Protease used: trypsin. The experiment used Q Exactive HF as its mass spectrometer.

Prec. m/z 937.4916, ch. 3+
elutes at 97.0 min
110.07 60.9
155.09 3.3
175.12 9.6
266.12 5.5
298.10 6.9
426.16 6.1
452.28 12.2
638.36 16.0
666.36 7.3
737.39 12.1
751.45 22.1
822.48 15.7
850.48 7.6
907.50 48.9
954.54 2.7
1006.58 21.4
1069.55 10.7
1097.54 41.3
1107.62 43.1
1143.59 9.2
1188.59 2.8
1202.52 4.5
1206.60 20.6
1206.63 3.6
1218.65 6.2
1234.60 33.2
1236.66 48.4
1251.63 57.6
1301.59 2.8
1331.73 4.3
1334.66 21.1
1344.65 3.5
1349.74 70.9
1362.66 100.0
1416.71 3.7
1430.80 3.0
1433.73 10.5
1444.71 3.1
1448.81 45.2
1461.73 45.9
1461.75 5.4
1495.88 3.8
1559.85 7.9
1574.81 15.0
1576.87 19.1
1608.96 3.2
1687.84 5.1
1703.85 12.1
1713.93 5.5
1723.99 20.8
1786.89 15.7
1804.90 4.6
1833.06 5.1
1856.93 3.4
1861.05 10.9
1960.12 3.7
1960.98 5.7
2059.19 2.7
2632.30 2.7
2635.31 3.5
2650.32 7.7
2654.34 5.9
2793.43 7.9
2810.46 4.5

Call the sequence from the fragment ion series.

At charge 3+, a precursor m/z of 937.4916 gives a neutral mass of 2809.453 Da.

Reading from the C-terminal end, the y series starts at water plus a proton (19.018):
y1 175.12: +156.10 = R
y 666.36: +491.24 = an unassigned stretch
y 737.39: +71.03 = A
y 850.48: +113.09 = L/I
y 907.50: +57.02 = G
y 1006.58: +99.08 = V
y 1107.62: +101.04 = T
y 1236.66: +129.04 = E
y 1349.74: +113.08 = L/I
y 1448.81: +99.07 = V
y 1576.87: +128.06 = Q
y 1713.93: +137.06 = H
From: last y ion; to: whole peptide (MH+); difference: 1096.53 = an unassigned stretch

b series | from N-terminus | start H+ (1.007):
b1 452.28: +451.27 = F with the terminal +304.21
b2 638.36: +186.08 = W
b3 751.45: +113.09 = L/I
b4 822.48: +71.03 = A
b6 1097.54: +275.06 = possibly C(+57.02) + D (order not shown)
b7 1234.60: +137.06 = H
b8 1362.66: +128.06 = Q
b9 1461.73: +99.07 = V
b10 1574.81: +113.08 = L/I
b11 1703.85: +129.04 = E
b12 1804.90: +101.05 = T
b14 1960.98: +156.08 = possibly G + V (order not shown)

Putting the steps together: [TMTpro]-FWLA[275.06 Da]HQVLETVGLA[491.24 Da]R. This is not a full sequence. L is written for L/I.

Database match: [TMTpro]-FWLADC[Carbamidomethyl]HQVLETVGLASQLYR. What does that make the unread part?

DC[Carbamidomethyl] accounts for the 275.06 gap (calc. 275.058).
SQLY accounts for the 491.24 gap (calc. 491.238).
The whole peptide comes to 2809.455 Da, against 2809.453 measured.

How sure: almost certain, 99%
Ions assigned: immonium H at 110.07, y(1) at 175.12, internal HQ at 266.12, internal C[Carbamidomethyl]H at 298.10, internal C[Carbamidomethyl]HQ at 426.16, b(1) at 452.28, b(2) at 638.36, y(5) at 666.36, y(6) at 737.39, b(3) at 751.45, b(4) at 822.48, y(7) at 850.48, y(8) at 907.50, y(9) at 1006.58, a(6) at 1069.55, b(6) at 1097.54, y(10) at 1107.62, a(7) at 1206.60, y(11)-H2O at 1218.65, b(7) at 1234.60, y(11) at 1236.66, y(12)-H2O at 1331.73, a(8) at 1334.66, b(8)-H2O at 1344.65, y(12) at 1349.74, b(8) at 1362.66, y(13)-H2O at 1430.80, a(9) at 1433.73, b(9)-NH3 at 1444.71, y(13) at 1448.81, b(9) at 1461.73, y(14)-NH3 at 1559.85, b(10) at 1574.81, y(14) at 1576.87, b(11) at 1703.85, y(15) at 1713.93, b(12)-H2O at 1786.89, b(12) at 1804.90, y(16)-NH3 at 1856.93, b(14) at 1960.98, prec at 2810.46